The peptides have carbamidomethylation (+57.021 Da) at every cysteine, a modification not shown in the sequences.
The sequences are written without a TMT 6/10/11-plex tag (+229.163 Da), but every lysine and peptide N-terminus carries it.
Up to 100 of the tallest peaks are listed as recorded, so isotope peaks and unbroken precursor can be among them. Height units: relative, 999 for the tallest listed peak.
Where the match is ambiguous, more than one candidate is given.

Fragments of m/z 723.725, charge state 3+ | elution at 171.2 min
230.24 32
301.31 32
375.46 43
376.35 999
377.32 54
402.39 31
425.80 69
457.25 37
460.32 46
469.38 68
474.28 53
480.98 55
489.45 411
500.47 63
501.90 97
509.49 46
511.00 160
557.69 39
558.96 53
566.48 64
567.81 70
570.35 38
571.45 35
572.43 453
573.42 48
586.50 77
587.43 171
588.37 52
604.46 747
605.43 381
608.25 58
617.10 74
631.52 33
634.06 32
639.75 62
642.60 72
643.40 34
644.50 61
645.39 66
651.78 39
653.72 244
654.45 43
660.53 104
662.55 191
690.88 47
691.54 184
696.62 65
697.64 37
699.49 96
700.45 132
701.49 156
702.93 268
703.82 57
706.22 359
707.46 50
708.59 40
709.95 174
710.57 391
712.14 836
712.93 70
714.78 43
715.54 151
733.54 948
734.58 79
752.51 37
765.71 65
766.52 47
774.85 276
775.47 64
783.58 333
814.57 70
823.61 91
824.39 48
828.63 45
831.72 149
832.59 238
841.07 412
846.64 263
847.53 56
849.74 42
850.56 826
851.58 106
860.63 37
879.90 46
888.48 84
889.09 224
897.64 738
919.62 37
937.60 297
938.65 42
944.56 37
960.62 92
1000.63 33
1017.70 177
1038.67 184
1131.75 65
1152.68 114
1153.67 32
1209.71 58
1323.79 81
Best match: ATGLFMSTNGNLEDLK
Estimated confidence: 99%
Modifications: only the fixed ones; Molecular formula: C89[13C]8H159N21[15N]2O30S; From protein: Beta/gamma crystallin domain-containing protein 1 (CRYBG1, Q9Y4K1); Residues: 2004-2019
Peak labels: 301.31 b1, 376.35 y1, 377.32 y1 isotope, 402.39 b2, 489.45 y2, 511.00 b8-H2O²⁺, 566.48 y8²⁺, 572.43 b4, 573.42 b4 isotope, 586.50 y3-H2O, 587.43 y3-NH3, 588.37 y3-NH3 isotope, 604.46 y3, 617.10 y9²⁺, 660.53 y10²⁺, 662.55 b11²⁺, 691.54 a5, 701.49 b5-H2O, 709.95 b12-H2O²⁺, 715.54 y4-H2O, 733.54 y4, 734.58 y4 isotope, 783.58 b13²⁺, 828.63 y5-H2O, 832.59 b6-H2O, 841.07 b14²⁺, 846.64 y5, 847.53 y5 isotope, 850.56 b6, 851.58 b6 isotope, 888.48 b15-H2O²⁺, 897.64 b15²⁺, 919.62 b7-H2O, 937.60 b7, 938.65 b7 isotope, 960.62 y6, 1000.63 y7-NH3, 1017.70 y7, 1038.67 b8, 1131.75 y8, 1152.68 b9, 1153.67 b9 isotope, 1209.71 b10, 1323.79 b11

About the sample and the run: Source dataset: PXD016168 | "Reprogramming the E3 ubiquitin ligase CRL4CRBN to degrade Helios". Derived from Homo sapiens. Experimental condition: run type: fraction series; strain: Jurkat; material: cells; health: T-cell acute lymphoblastic leukemia cell line; time: 4 hours; tmt channels: vehicle (DMSO) x3, ALV1 1 µM, ALV2 1 µM; fraction: 21. Peptides were generated by digestion with trypsin. The instrument in this experiment was Orbitrap Fusion Lumos; ions were fragmented by CID. Fragments were measured at unit resolution, so match them within 0.5 m/z.